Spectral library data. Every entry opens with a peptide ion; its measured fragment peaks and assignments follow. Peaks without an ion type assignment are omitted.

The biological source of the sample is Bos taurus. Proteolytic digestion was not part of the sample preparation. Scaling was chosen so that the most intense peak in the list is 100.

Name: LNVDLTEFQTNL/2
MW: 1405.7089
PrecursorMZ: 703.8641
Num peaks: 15
120.081 32 immonium F
228.134 100 b2
229.118 40 y2-17
246.144 38 y2
327.201 24 b3
347.192 43 y3
442.230 73 b4
457.241 19 y4-18
475.251 25 y4
555.314 25 b5
656.358 33 b6
785.401 56 b7
835.388 27 y7-17
932.469 41 b8
1161.582 35 b10
Match confidence: secure